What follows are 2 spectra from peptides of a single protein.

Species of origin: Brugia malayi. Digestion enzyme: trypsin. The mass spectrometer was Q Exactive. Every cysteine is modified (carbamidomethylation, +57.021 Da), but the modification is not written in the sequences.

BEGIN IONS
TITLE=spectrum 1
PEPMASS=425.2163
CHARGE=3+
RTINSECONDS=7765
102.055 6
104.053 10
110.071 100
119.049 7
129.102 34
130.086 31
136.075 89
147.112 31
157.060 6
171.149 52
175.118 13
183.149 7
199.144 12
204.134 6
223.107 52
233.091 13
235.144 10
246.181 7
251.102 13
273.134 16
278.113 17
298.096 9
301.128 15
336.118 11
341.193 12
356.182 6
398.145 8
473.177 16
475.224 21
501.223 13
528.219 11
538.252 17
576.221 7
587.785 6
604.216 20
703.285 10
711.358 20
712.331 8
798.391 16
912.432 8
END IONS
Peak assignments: y1+ (147.112); y2+ (204.134); y3+ (341.193); y4+ (501.223); y6+ (711.358); y6++ (356.182); y7+ (798.391); y8+ (912.432); y9++ (538.252); y10++ (587.785); b2+ (199.144); y1-H2O+ (129.102); y1-NH3+ (130.086); a2+ (171.149); int. YN (278.113); int. CH (298.096); imm H (110.071); imm Y (136.075)
ID: VVYNSPICHGK
Posterior probability: 99%
Close rivals: nothing close

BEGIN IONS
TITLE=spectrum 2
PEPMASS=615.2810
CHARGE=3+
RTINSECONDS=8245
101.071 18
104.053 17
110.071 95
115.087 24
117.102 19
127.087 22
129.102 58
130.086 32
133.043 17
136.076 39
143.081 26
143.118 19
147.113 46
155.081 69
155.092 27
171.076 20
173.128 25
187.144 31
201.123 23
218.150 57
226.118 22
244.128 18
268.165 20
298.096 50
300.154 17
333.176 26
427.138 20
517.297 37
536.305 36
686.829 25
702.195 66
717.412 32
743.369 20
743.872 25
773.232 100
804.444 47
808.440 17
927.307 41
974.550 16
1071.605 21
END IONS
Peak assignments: y1+ (147.113); y2+ (218.150); y3+ (333.176); y5+ (517.297); y7+ (717.412); y8+ (804.444); y10+ (974.550); y11+ (1071.605); y11++ (536.305); b2+ (298.096); b3+ (427.138); b5+ (702.195); b6+ (773.232); b8+ (927.307); y1-H2O+ (129.102); y1-NH3+ (130.086); y2-NH3+ (201.123); int. PG-CO (127.087); int. PG (155.081); int. APG (226.118); int. PGL (268.165); int. ALD (300.154); imm H (110.071); imm C(cam) (133.043)
ID: HCECDAPGLSTVALDAK
Posterior probability: 99%
Close rivals: nothing close

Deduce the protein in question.
Integrin beta (bma-pat-3, A0A0K0JT35).

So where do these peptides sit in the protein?
VVYNSPICHGK (488-498), HCECDAPGLSTVALDAK (516-532).

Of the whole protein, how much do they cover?
Residue count: 28 covered of 820 total (3%).